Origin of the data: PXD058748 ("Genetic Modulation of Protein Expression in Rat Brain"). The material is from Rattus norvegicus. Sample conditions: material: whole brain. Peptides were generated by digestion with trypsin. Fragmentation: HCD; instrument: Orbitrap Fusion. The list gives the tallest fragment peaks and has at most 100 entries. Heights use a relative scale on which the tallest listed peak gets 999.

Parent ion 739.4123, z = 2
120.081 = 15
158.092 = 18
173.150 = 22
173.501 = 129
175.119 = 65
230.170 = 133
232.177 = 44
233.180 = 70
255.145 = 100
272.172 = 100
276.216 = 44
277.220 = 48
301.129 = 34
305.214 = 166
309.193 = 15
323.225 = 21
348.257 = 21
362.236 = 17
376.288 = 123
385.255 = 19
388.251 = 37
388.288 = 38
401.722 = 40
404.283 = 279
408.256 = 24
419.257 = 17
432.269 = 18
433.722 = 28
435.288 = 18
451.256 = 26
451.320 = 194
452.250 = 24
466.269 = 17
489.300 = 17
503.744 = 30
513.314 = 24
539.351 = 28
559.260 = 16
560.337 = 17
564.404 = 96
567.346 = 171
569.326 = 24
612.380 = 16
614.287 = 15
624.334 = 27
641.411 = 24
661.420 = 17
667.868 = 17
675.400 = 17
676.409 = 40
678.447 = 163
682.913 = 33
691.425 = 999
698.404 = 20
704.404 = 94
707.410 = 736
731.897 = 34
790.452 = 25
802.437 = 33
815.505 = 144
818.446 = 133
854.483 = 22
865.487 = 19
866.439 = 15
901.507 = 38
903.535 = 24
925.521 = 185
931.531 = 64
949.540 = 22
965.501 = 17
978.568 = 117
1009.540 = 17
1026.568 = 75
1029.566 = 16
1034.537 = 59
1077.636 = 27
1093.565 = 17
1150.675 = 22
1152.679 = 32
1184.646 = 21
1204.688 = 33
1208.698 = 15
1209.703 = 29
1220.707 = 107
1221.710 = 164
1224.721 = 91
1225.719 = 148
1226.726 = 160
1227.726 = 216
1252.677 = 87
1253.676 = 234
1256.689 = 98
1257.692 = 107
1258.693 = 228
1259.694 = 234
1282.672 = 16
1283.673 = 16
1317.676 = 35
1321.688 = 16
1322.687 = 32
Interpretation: (+304.21)-M(+15.99)TANQVQIPR (confidence 0.90)
Chemical formula: C56[13C]7H109N17[15N]2O19S | Precursor error: +3.9 ppm | Explained intensity: 22% | Bond coverage: 8 of 9 | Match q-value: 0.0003
Fragment annotation: [(175.12, "y1"), (272.17, "y2"), (385.26, "y3"), (513.31, "y4"), (612.38, "y5"), (854.48, "y7"), (925.52, "y8"), (1026.57, "y9"), (452.25, "b1"), (624.33, "b3"), (866.44, "b5"), (965.50, "b6"), (1093.57, "b7"), (158.09, "y1-NH3"), (255.15, "y2-NH3"), (1009.54, "y9-NH3"), (489.30, "b2-CH4SO"), (560.34, "b3-CH4SO"), (802.44, "b5-CH4SO"), (901.51, "b6-CH4SO"), (1029.57, "b7-CH4SO"), (707.41, "prec-CH4SO²⁺"), (305.21, "whole tag")]